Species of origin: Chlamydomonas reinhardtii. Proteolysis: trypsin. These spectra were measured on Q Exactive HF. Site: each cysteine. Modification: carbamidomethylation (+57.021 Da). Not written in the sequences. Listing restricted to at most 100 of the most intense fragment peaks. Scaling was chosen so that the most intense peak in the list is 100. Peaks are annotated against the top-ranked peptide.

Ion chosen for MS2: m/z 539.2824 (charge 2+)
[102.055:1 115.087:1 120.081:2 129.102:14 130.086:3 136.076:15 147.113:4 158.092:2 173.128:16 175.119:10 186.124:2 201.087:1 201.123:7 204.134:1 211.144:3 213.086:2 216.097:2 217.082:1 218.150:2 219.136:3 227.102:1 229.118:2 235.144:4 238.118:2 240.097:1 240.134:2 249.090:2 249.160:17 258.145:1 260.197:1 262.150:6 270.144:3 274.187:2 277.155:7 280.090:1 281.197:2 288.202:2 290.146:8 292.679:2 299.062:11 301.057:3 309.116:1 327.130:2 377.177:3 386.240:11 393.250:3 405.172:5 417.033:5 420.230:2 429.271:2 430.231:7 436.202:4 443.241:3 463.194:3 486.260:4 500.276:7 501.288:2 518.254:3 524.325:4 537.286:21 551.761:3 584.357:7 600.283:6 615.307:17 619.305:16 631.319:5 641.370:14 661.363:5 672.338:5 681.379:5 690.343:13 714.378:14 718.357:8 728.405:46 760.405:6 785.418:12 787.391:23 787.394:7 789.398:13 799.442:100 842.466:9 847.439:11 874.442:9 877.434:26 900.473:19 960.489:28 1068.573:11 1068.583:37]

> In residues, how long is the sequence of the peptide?
A total of 10 residues.

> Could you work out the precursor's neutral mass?
1076.550 Da, found by subtracting 1.00728 from the m/z and multiplying the difference by 2.

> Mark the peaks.
147.113 → y1+
218.150 → y2+
386.240 → y4+
500.276 → y5+
615.307 → y6+
714.378 → y7+
877.434 → y8+
201.123 → b2+
129.102 → y1-H2O+
130.086 → y1-NH3+
173.128 → a2+
136.076 → immonium Y

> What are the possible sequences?
#1 SIYVDNPAAK (high)

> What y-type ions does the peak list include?
y1, y2, y4, y5, y6, y7 and y8.